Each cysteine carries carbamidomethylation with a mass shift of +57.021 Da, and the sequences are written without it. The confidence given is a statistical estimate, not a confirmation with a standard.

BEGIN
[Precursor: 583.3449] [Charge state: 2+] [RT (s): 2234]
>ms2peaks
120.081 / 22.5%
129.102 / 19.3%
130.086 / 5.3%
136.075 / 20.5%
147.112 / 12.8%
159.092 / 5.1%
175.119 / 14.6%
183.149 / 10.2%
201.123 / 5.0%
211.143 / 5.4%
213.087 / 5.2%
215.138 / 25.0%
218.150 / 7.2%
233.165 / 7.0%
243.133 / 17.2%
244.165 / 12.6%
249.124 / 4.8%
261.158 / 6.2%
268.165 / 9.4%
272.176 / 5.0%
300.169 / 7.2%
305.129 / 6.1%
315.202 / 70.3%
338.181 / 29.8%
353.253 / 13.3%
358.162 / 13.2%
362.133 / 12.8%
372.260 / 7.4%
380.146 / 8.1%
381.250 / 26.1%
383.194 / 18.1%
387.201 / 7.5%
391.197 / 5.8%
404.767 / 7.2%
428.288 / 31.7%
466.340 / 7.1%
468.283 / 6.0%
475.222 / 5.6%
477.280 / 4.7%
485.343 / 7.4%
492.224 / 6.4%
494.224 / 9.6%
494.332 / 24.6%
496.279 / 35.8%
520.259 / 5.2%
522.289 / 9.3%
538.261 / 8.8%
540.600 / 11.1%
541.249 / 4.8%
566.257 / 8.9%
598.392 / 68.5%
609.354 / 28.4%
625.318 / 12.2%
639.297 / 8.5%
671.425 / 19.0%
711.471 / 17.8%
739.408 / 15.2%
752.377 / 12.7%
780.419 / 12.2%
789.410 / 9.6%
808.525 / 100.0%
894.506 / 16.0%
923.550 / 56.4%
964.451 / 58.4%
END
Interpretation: IEDPIGLLPAK (firm)
Modified residues: none
Molecular formula: C54H92N12O16
Mass error: -0.2 ppm
Bond coverage: 9 of 10
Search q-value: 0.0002
Observed mass: 1164.675 Da
Marked peaks: y1+ (147.11), y2+ (218.15), y3+ (315.20), y4+ (428.29), y6+ (598.39), y7+ (711.47), y8+ (808.53), y8++ (404.77), y9+ (923.55), b2+ (243.13), b3+ (358.16), b6+ (625.32), y1-H2O+ (129.10), y1-NH3+ (130.09), y2-NH3+ (201.12), a2+ (215.14), int PI-CO (183.15), int PI (211.14), int DP (213.09), int PIG (268.17), int PIGL (381.25), int DPIG (383.19), int PIGLL (494.33)

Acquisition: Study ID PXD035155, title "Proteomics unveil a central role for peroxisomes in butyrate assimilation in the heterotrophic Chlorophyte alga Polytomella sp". The sample comes from Polytomella sp. SAG 198.80. The peptides come from proteins digested with trypsin. Measured on Q Exactive HF.